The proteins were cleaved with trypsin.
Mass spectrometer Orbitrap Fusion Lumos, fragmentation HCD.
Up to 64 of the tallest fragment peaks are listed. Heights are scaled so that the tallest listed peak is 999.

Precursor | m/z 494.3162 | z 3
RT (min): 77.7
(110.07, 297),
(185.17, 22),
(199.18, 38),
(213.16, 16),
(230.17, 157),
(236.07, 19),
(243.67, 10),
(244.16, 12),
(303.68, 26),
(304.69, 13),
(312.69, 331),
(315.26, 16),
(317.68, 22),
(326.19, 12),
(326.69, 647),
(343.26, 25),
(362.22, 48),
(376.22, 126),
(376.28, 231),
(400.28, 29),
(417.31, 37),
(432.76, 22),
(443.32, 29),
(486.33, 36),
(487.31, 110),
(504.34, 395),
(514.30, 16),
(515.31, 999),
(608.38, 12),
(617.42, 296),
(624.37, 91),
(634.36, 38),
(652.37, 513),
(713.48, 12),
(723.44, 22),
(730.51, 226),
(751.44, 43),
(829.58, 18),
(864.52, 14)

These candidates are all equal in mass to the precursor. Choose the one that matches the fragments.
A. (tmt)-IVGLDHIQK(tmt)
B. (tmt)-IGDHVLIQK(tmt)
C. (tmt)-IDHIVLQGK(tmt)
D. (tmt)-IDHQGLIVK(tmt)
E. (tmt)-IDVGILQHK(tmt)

B, (tmt)-IGDHVLIQK(tmt).

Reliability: 99%
Peaks accounted for:
Imm-H: 110.07
int. VL-CO: 185.17
int. VL: 213.16
intact tag: 230.17
y2-NH3 2+: 244.16
a1: 315.26
b4-H2O 2+: 317.68
b4 2+: 326.69
b1: 343.26
b5 2+: 376.22
y1: 376.28
b2: 400.28
b6 2+: 432.76
y2-H2O: 486.33
a3: 487.31
y2: 504.34
b3: 515.31
y3: 617.42
a4: 624.37
b4-H2O: 634.36
b4: 652.37
y4-NH3: 713.48
a5: 723.44
y4: 730.51
b5: 751.44
y5: 829.58
b6: 864.52